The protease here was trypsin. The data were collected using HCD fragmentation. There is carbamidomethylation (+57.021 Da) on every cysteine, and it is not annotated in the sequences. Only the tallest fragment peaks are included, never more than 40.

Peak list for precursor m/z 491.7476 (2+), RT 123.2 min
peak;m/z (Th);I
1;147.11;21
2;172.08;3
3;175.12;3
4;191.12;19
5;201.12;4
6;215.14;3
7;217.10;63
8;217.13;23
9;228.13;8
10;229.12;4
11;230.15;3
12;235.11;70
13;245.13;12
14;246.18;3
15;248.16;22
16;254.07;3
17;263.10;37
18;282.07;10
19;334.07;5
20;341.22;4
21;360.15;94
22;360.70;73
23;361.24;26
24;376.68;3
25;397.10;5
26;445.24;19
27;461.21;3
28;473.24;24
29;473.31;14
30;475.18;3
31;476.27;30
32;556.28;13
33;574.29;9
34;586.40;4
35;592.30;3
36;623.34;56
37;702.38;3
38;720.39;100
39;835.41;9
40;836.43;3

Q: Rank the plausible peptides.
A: {"FDPFDLTK": "firm"}

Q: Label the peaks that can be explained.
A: y(1)+ = 147.11, y(2)+ = 248.16, y(3)+ = 361.24, y(4)+ = 476.27, y(5)+ = 623.34, y(6)+ = 720.39, y(6)++ = 360.70, y(7)+ = 835.41, b(2)+ = 263.10, b(3)+ = 360.15, y(2)-H2O+ = 230.15, y(6)-H2O+ = 702.38, a(2)+ = 235.11, int(DL-CO) = 201.12, int(LT) = 215.14, int(PF-CO) = 217.13, int(DL) = 229.12, int(PF) = 245.13, int(PFDL) = 473.24, int(DPFD) = 475.18, int(PFDLT) = 574.29

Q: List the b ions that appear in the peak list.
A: b2 and b3.

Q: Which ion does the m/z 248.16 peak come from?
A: The signal at m/z 248.16 corresponds to y(2)+, namely the last 2 residues (TK), charge 1+.